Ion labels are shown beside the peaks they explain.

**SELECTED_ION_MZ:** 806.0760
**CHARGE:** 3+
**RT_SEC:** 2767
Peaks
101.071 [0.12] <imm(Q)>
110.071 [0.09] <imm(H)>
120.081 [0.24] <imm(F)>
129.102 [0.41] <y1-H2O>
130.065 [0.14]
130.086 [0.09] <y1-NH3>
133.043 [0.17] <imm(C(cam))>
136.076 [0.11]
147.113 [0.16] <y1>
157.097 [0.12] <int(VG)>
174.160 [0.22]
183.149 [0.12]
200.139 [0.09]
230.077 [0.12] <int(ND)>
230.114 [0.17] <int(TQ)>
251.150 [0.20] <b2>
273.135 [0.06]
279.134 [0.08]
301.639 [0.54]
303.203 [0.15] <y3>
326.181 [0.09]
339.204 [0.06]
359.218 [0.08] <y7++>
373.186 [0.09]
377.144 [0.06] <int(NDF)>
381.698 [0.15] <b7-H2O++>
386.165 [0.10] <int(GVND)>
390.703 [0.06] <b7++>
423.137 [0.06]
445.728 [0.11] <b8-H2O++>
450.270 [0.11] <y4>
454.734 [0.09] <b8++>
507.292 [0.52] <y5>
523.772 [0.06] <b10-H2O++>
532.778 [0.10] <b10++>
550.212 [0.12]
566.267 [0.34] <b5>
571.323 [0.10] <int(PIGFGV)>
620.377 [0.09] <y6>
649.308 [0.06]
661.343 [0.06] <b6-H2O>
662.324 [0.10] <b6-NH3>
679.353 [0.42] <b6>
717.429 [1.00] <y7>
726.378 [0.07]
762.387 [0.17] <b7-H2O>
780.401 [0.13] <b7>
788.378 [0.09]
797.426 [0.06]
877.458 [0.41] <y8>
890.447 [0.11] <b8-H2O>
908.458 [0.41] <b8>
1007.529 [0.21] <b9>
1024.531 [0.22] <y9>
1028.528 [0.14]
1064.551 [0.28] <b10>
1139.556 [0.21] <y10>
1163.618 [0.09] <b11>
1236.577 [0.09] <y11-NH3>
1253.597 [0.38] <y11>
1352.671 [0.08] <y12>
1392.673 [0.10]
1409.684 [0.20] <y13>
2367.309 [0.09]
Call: LHSNNITQVGVNDFC[Carbamidomethyl]PIGFGVK (secure, 99%)
Formula: C107H166N30O32S
Calculated monoisotopic mass: 2415.2005 Da
Backbone bonds with an ion: 17 of 21
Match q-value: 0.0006
Precursor neutral mass: 2415.206 Da

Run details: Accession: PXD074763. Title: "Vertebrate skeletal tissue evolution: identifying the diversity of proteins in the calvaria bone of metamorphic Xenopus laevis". The origin of the sample is Xenopus laevis. The study characterises the protein composition of calvaria (frontoparietal) bone from metamorphic Xenopus laevis tadpoles, to compare variation between sister proteins produced by gene duplication. Bone matrix proteins were extracted sequentially with guanidine (E1) and then EDTA (E2) and analysed by shotgun proteomics. Experimental condition: material: calvaria bone (frontoparietal); time: stage NF60 (metamorphic tadpole). The digesting enzyme was trypsin. Acquisition: HCD on Q Exactive HF-X.